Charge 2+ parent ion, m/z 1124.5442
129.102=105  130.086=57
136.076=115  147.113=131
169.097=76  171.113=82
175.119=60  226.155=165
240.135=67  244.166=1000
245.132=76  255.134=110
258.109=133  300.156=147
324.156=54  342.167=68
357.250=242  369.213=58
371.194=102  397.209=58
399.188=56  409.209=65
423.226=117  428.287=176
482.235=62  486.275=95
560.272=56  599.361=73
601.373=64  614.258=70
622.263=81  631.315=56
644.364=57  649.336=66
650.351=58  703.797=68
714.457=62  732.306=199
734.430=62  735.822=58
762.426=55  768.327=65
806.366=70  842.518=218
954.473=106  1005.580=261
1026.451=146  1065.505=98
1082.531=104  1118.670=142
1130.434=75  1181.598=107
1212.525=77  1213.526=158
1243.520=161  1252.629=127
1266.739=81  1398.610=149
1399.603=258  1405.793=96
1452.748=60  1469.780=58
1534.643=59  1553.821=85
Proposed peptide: LGEATC[Carbamidomethyl]M[Oxidation]GM[Oxidation]FLYGALMLLPK
ID confidence: near certain
Mods: carbamidomethylation on C6, oxidation on M7 and oxidation on M9 | Formula: C100H162N22O28S4 | Precursor mass error: -3.3 ppm | Matched intensity: 53% | From protein: Na(+)-translocating NADH-quinone reductase subunit B (nqrB, A0A2M8TRG6) | Organism: Prevotella intermedia | Residues the ladder does not order: L1-G2, T5-M7, G8-F10, G13-A14, M16-L17
Matched peaks:
y1 147.113
y2 244.166
y3 357.250
y5 601.373
y6 714.457
y8 842.518
y9 1005.580
y10 1118.670
y13 1469.780
b2 171.113
b3 300.156
b4 371.194
b10 1130.434
b11 1243.520
b14 1534.643
y1-H2O 129.102
y1-NH3 130.086
y2-H2O 226.155
y13-CH4SO 1405.793
b6-H2O 614.258
b13-CH4SO 1399.603
LM internal 245.132
GEA internal 258.109
imm Y 136.076

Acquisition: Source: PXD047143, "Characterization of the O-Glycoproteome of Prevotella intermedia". The analysed material came from Prevotella intermedia ATCC 25611 = DSM 20706. Recorded for this sample: strain: ATCC 25611. The peptides come from proteins digested with trypsin. Spectrometer: Orbitrap Fusion Lumos.